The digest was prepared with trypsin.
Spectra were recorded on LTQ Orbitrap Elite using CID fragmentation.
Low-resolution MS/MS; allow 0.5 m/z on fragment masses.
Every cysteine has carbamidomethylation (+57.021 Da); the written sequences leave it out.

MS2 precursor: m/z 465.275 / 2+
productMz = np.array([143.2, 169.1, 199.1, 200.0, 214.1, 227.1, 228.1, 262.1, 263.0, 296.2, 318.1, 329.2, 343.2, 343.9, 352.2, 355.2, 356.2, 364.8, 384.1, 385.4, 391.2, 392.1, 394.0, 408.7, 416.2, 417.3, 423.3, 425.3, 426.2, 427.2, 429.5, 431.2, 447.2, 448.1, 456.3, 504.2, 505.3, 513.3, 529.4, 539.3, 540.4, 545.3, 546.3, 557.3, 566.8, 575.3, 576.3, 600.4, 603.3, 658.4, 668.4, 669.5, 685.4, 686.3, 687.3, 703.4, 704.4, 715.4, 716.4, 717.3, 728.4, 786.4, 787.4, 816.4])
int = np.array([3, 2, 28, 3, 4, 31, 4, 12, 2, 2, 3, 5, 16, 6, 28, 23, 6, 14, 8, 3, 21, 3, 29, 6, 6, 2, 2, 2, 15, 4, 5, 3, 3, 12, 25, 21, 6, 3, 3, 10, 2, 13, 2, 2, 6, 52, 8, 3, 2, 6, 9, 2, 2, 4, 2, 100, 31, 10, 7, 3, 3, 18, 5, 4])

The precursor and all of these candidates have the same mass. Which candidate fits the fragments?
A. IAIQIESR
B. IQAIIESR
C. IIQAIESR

It's C: IIQAIESR.

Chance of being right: 99%
Annotated peaks: 703.4 y6; 575.3 y5; 227.1 b2; 704.4 y6 iso1; 199.1 a2; 352.2 y6 2+; 456.3 precursor-H2O 2+; 355.2 b3; 391.2 y3; 504.2 y4; 343.2 y6-H2O 2+; 426.2 b4; 262.1 y2; 539.3 b5; 668.4 b6; 576.3 y5 iso1; 408.7 y7 2+; 356.2 b3 iso1; 505.3 y4 iso1; 427.2 b4 iso1; 816.4 y7; 686.3 y6-NH3; 392.1 y3 iso1; 685.4 y6-H2O; 669.5 b6 iso1; 557.3 y5-H2O; 540.4 b5 iso1; 687.3 y6-NH3 iso1